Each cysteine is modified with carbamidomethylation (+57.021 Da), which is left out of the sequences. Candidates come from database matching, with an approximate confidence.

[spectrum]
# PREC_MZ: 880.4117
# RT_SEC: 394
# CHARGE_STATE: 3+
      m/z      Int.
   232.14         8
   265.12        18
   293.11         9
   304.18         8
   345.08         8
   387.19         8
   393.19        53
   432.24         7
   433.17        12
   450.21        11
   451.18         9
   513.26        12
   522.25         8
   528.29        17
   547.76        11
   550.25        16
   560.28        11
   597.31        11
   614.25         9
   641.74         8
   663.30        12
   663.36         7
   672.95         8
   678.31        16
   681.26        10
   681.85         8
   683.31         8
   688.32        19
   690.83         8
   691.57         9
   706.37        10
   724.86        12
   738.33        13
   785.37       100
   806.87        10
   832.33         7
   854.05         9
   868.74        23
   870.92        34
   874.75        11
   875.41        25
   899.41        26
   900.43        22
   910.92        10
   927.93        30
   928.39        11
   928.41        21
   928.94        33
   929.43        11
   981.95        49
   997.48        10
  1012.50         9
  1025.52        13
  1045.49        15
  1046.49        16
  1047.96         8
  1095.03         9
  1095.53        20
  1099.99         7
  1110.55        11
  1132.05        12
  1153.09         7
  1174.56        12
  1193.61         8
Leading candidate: YESAVQYRPAPDSYLNPCPQAGR [99%]
Calculated mass: 2638.2234 Da
Explained intensity: 49%
Bond coverage: 11 of 22
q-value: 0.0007
Observed mass: 2638.213 Da
Labelled peaks:
- y2, 232.14
- y5, 528.29
- y6, 688.32
- y7, 785.37
- y7^2+, 393.19
- y8, 899.41
- y8^2+, 450.21
- y9, 1012.50
- y18^2+, 1045.49
- y19^2+, 1095.03
- b4, 451.18
- b5, 550.25
- b6, 678.31
- b8, 997.48
- b9^2+, 547.76
- b15^2+, 870.92
- b16^2+, 927.93
- b4-18, 433.17
- b18-17^2+, 1047.96
- a2, 265.12
- a5, 522.25
- parent-17^3+, 874.75
- internal ESAV, 387.19
- y19^2+ isotope, 1095.53

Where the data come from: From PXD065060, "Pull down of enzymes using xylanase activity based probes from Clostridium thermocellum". Taxon: Acetivibrio thermocellus DSM 2360. Enzyme used for proteolysis: trypsin. Acquired on timsTOF HT.